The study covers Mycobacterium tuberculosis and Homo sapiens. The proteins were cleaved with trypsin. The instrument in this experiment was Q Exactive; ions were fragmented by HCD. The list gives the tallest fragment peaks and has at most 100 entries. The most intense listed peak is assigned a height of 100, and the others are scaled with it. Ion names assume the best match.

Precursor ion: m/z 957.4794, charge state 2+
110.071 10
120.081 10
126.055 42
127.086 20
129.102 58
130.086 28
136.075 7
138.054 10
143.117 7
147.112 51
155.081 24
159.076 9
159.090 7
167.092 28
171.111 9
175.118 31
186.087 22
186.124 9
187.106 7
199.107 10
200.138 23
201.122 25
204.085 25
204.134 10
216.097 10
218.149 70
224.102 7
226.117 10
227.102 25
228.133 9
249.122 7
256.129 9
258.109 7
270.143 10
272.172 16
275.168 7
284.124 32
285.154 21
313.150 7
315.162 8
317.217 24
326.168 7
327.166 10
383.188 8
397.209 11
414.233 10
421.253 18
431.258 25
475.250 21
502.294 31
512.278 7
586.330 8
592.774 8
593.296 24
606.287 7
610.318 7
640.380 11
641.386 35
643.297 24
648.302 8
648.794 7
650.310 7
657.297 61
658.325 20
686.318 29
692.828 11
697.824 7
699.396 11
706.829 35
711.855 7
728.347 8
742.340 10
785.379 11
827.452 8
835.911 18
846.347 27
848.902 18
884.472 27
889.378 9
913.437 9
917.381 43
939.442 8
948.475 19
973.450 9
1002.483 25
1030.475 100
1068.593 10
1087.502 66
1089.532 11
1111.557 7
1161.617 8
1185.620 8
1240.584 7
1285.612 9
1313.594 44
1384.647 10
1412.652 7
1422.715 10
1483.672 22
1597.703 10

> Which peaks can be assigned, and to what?
147.11: y1, 218.15: y2, 317.22: y3, 431.26: y4, 502.29: y5, 827.45: y8, 884.47: y9, 1068.59: y11, 1422.72: y13, 711.86: y13++, 785.38: y14++, 835.91: y15++, 686.32: b6, 846.35: b7, 917.38: b8, 1030.48: b9, 1087.50: b10, 592.77: b11++, 1313.59: b12, 657.30: b12++, 1412.65: b13, 706.83: b13++, 1483.67: b14, 742.34: b14++, 1597.70: b15, 848.90: b16++, 129.10: y1-H2O, 130.09: y1-NH3, 200.14: y2-H2O, 201.12: y2-NH3, 414.23: y4-NH3, 226.12: b3-H2O, 327.17: b4-H2O, 648.30: b12-H2O++, 697.82: b13-H2O++, 658.33: a6, 1384.65: a13, 948.48: precursor-H2O++, 127.09: internal GP-CO, 143.12: internal LG-CO, 155.08: internal GP, 171.11: internal LG, 186.09: internal AN, 187.11: internal SV, 199.11: internal PE-CO, 227.10: internal PE, 249.12: internal TF, 284.12: internal GPE, 285.15: internal VAN, 326.17: internal PEV, 383.19: internal GPEV, 610.32: internal PEVANV, 110.07: immonium H, 120.08: immonium F

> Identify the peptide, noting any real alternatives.
GSVTFH[+57.0215]C[+57.0215]ALGPEVANVAK
Reliability: 0.90

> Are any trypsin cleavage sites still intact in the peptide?
Count: 0.

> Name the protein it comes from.
Polymeric immunoglobulin receptor (PIGR, P01833, Homo sapiens), residues 251 to 268.